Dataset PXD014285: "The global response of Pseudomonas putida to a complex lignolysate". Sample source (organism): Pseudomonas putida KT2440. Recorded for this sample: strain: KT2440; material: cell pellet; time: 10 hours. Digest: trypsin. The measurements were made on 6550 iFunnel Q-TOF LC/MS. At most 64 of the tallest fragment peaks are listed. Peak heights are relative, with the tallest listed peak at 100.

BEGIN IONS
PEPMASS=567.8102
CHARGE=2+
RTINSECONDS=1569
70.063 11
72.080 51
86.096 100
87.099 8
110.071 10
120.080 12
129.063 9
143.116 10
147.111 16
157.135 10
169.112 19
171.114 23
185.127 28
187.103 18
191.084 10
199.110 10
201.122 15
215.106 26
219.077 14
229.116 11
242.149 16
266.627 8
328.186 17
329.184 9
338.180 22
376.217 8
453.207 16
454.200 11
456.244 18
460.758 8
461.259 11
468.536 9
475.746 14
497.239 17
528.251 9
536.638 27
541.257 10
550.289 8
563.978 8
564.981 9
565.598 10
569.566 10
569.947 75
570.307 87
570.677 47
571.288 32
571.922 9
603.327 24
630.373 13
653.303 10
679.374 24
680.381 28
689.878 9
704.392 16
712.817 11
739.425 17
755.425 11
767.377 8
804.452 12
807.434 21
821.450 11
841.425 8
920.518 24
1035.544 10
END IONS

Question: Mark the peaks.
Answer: 72.080 is immonium V | 86.096 is immonium L/I | 87.099 is immonium L/I iso1 | 328.186 is b3 | 338.180 is y2 | 453.207 is y3 | 456.244 is b4 | 460.758 is y7++ | 679.374 is y5 | 807.434 is y6 | 920.518 is y7 | 1035.544 is y8

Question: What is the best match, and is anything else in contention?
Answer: {"VDLQILDYR": "99%"}

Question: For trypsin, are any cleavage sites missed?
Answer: No site was missed.

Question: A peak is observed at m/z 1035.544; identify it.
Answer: m/z 1035.544 is labelled y8, which refers to the last 8 residues (DLQILDYR), charge 1+.